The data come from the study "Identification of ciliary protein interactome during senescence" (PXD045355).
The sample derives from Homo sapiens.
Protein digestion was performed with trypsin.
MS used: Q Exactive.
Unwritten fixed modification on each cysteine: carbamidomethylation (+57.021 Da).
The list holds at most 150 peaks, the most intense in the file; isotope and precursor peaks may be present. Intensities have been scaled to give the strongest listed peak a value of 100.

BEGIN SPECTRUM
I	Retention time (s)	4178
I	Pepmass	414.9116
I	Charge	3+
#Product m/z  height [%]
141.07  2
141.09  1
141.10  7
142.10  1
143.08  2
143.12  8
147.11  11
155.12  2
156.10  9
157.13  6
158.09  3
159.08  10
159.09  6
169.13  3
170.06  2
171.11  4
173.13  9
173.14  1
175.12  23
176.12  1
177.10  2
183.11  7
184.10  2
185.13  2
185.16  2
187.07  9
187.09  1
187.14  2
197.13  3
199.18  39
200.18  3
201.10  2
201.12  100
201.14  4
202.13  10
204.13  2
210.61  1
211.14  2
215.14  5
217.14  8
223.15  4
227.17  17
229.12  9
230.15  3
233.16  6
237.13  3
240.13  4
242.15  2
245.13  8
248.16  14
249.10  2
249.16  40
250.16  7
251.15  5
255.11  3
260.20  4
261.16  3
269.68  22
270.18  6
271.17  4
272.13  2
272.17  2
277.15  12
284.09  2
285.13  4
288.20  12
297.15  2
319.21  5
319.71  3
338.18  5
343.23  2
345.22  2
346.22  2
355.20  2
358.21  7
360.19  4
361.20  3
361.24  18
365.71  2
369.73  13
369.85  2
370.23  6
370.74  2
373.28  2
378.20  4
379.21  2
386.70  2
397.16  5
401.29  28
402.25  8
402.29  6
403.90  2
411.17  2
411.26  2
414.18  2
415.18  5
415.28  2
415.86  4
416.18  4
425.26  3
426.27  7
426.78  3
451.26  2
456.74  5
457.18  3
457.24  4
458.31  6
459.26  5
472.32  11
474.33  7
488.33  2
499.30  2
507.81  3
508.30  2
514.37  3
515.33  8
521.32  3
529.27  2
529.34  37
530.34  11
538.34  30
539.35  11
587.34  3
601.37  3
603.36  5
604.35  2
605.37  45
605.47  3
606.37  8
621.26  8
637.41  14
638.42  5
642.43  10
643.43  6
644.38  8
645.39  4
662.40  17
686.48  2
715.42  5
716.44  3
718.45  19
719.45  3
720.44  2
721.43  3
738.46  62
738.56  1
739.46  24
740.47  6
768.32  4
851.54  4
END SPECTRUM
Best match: DIYITVHIIR
Posterior probability: 99%
Mods: none | Calculated monoisotopic mass: 1241.7132 Da | Matched intensity: 40% | Cleavages seen: 8 of 9 | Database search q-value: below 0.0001 | Protein match: Dedicator of cytokinesis protein 4 (DOCK4, Q8N1I0) | Location: 271-280 | Taxon: Homo sapiens | Precursor neutral mass: 1241.713 Da
Assigned peaks: y1-17 = 158.09, y1 = 175.12, y1 iso1 = 176.12, a2 = 201.12, a2 iso1 = 202.13, b2 = 229.12, y4-17(2+) = 261.16, y4(2+) = 269.68, y4(2+) iso1 = 270.18, y2-17 = 271.17, y2 = 288.20, y5(2+) = 319.21, y5(2+) iso1 = 319.71, internal TVH = 338.18, internal YIT-18 = 360.19, y6(2+) = 369.73, y6(2+) iso1 = 370.23, internal YIT = 378.20, internal YIT iso1 = 379.21, y3 = 401.29, y3 iso1 = 402.29, y7(2+) = 426.27, y7(2+) iso1 = 426.78, internal ITVH = 451.26, y8-17(2+) = 499.30, y8(2+) = 507.81, y8(2+) iso1 = 508.30, y4-17 = 521.32, y4 = 538.34, y4 iso1 = 539.35, y5 = 637.41, y5 iso1 = 638.42, y6-17 = 721.43, y6 = 738.46, y6 iso1 = 739.46, y6 iso2 = 740.47, y7 = 851.54